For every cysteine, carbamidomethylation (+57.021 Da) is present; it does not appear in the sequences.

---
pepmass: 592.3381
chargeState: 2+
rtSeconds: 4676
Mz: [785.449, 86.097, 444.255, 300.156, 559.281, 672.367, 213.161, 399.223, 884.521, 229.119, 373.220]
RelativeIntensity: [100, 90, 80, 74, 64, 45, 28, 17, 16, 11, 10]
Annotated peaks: 373.220 (y3); 444.255 (y4); 559.281 (y5); 672.367 (y6); 785.449 (y7); 884.521 (y8); 300.156 (b3); 399.223 (b4); 213.161 (internal-LV); 229.119 (internal-DL); 86.097 (immonium L/I)
First choice: ADLVLLDAPTR
Est. probability: 0.99
Elemental formula: C52H90N14O17
Calculated mass: 1182.6608 Da
Protein: Imidazolonepropionase (hutI, A0ACD4B7A1)
Protein positions: 354-364
Measured neutral mass: 1182.662 Da
Order not shown by the fragments: A1-L3, P9-R11

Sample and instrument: Sample: Microbacterium sp. Recorded for this sample: strain: Viu2A. Proteolysis: trypsin. MS instrument: Q Exactive HF.